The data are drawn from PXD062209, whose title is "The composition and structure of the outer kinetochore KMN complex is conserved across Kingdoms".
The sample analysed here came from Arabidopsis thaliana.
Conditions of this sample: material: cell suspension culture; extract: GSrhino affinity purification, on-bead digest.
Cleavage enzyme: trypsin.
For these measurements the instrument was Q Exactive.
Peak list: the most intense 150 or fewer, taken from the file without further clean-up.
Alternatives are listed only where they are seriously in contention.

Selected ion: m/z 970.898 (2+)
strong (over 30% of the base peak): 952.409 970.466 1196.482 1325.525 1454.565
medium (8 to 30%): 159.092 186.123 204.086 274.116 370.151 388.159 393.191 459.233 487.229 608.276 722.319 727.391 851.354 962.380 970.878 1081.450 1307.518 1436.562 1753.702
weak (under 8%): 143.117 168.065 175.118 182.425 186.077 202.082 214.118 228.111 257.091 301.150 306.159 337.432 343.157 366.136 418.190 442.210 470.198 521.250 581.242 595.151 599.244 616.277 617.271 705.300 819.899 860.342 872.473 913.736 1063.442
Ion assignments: y1 +R at 175.118 | y2 +M at 306.159 | y3 +S at 393.191 | y4 +Q at 521.250 | y5 +S at 608.276 | y6 +N at 722.319 | y7 +E at 851.354 | y8 +T at 952.409 | y9 +E at 1081.450 | y10 +D at 1196.482 | y11 +E at 1325.525 | y12 +E at 1454.565 | b2 +WS at 274.116 | b3 +N at 388.159 | b4 +V at 487.229 | b5 +E at 616.277 | b7 +ED at 860.342 | y6-17 at 705.300 | y9-18 at 1063.442 | y11-18 at 1307.518 | y12-18 at 1436.562 | b3-18 at 370.151 | b4-17 at 470.198 | b5-17 at 599.244 | a4 at 459.233 | precursor-17^2 at 962.380 | int NV-28 at 186.123 | int SN at 202.082 | int NV at 214.118 | int SNV at 301.150 | W immonium at 159.092
Hits: {"WSNVEEDETENSQSMR": 0.99}
Modified residues: none
Theoretical neutral mass: 1939.7854 Da
Cleavages seen: 14 of 15
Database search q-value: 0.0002
Observed mass: 1939.781 Da
Residues the ladder does not order: W1-S2